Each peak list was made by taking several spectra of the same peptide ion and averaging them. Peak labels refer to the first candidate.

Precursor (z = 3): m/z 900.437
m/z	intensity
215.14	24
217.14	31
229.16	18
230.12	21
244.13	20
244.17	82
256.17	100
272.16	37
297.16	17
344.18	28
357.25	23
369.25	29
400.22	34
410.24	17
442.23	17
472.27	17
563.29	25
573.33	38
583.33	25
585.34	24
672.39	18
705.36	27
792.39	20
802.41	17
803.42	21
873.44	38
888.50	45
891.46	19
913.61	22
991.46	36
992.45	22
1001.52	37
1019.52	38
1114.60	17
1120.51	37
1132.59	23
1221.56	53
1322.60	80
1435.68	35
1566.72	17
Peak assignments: 244.17 [y2+ +PK], 357.25 [y3+ +L], 472.27 [y4+ +D], 573.33 [y5+ +T], 672.39 [y6+ +V], 803.42 [y7+ +M], 992.45 [y8+ +C[Malonyl]], 272.16 [b3+ +SAL], 400.22 [b4+ +Q], 563.29 [b5+ +Y], 705.36 [b7+ +AA], 792.39 [b8+ +S], 891.46 [b9+ +V], 1019.52 [b11+ +AG], 1132.59 [b12+ +L], 873.44 [b9-H2O+], 1001.52 [b11-H2O+], 1114.60 [b12-H2O+], 215.14 [int. IT], 230.12 [int. AAS]
Candidate: SALQYAASVAGLMITTEC[Malonyl]MVTDLPK
Confidence in the match: firm
Modifications: malonylation on C18
Chemical formula: C116H191N27O40S3
Share of listed intensity explained: 46%
Cleavages seen: 15 of 24
Protein: Chaperonin GroEL (groEL, P0A6F5)
Position in protein: 502-526

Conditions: This one is from Escherichia coli. The technique used to fragment the peptides was HCD.